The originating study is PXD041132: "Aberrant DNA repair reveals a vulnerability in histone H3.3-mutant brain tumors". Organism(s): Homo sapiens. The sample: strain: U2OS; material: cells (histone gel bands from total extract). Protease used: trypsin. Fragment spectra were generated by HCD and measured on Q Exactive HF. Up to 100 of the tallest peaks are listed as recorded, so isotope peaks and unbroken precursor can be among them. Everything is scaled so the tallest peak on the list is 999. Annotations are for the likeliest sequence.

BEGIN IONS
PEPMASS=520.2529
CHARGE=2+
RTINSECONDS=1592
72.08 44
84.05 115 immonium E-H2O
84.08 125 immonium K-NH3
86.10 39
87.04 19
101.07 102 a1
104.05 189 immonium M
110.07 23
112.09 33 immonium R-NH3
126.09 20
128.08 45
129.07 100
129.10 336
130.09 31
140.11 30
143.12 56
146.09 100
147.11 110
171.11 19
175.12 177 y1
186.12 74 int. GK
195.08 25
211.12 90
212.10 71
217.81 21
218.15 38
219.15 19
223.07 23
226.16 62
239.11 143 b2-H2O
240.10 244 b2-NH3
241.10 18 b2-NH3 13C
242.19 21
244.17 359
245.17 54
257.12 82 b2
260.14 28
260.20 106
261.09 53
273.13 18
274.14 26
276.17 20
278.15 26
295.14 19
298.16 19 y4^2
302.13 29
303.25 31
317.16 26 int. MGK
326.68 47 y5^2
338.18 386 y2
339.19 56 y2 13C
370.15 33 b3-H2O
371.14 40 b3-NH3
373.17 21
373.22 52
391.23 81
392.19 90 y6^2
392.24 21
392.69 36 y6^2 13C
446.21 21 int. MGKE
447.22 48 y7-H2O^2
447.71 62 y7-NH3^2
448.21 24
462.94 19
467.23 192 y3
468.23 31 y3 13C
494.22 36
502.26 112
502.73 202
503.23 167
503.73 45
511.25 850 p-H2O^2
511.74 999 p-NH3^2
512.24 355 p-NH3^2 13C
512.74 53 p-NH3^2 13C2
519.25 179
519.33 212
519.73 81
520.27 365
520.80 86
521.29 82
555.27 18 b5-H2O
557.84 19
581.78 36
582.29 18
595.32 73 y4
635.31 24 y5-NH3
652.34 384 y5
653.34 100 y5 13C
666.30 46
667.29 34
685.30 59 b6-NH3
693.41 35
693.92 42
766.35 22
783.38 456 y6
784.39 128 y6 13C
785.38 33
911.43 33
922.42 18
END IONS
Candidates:
1) QQMGKEYR 0.99
PTMs: none
Monoisotopic mass: 1038.4917 Da
Precursor mass error: -0.4 ppm
Cleavages seen: 6 of 7
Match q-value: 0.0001
Taxon: Homo sapiens
Measured neutral mass: 1038.491 Da